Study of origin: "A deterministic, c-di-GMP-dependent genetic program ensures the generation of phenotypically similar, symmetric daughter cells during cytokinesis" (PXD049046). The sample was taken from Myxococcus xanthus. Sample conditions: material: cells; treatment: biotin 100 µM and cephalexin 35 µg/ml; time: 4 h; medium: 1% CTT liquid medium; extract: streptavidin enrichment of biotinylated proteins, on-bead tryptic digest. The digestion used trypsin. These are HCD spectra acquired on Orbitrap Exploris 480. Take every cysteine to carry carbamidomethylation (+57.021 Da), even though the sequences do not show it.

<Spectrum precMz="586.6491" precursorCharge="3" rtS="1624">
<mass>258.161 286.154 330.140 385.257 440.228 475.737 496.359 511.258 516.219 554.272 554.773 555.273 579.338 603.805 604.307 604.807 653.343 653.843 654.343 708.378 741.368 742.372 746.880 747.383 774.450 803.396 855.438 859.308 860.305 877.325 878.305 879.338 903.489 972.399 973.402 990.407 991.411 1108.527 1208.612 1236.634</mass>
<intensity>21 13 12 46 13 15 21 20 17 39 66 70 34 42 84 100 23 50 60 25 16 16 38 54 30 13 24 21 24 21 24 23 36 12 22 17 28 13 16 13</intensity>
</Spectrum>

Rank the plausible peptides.
RILLYDEFEGHPLR [0.99]

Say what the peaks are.
y3 (385.257); y5 (579.338); y6 (708.378); y7 (855.438); b4 (496.359); b6 (774.450); b7 (903.489); b10 (1236.634)

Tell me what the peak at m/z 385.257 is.
m/z 385.257 is identified as y3, representing the last 3 residues (PLR), charge 1+.

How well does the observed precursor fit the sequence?
The deviation from the calculated m/z of 586.6493 is -0.3 ppm.

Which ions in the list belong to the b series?
b4, b6, b7 and b10.

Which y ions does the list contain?
y3, y5, y6 and y7.